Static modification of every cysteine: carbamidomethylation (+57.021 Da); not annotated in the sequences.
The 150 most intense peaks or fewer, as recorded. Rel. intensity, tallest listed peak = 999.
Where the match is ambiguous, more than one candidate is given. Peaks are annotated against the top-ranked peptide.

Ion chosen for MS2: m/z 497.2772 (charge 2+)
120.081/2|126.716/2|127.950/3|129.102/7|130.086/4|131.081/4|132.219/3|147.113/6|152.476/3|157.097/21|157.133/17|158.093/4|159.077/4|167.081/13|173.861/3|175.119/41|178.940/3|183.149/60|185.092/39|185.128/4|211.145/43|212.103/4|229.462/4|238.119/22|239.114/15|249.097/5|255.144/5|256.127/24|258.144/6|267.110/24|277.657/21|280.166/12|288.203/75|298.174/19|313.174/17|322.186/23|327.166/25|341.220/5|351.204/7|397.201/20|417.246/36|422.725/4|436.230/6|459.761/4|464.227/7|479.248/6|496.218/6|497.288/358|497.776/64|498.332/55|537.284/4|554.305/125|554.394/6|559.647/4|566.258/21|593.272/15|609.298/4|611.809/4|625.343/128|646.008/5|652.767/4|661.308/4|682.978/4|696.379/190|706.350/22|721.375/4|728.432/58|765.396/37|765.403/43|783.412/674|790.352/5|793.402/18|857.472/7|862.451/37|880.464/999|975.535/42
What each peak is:
175.119 → y1 +R
288.203 → y2 +L
417.246 → y3 +E
554.305 → y4 +H
277.657 → y4 2+
625.343 → y5 +A
313.174 → y5 2+
696.379 → y6 +A
783.412 → y7 +S
880.464 → y8 +P
211.145 → b2 +LP
298.174 → b3 +S
706.350 → b7
158.093 → y1-NH3
537.284 → y4-NH3
765.403 → y7-H2O
862.451 → y8-H2O
280.166 → b3-H2O
351.204 → b4-H2O
183.149 → a2
131.081 → internal SA-CO
157.097 → internal PS-CO
159.077 → internal SA
167.081 → internal PS-H2O
185.092 → internal PS
239.114 → internal HE-CO
249.097 → internal HE-H2O
267.110 → internal HE
327.166 → internal PSAA
464.227 → internal PSAAH
593.272 → internal PSAAHE
Assignment: LPSAAHELR (0.99)
PTMs: none
Chemical formula: C43H72N14O13
Precursor mass error: -0.5 ppm

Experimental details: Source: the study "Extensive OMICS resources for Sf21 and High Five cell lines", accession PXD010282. The study covers Spodoptera frugiperda and Trichoplusia ni. The sample: strain: High Five; material: cells; extract: tryptic peptides, high pH reversed-phase prefractionated; method: MaxQuant Andromeda peak list, HCD FTMS. Digestion protease: trypsin. Multiply charged fragments may be listed at their singly charged m/z, since the data were charge-deconvoluted.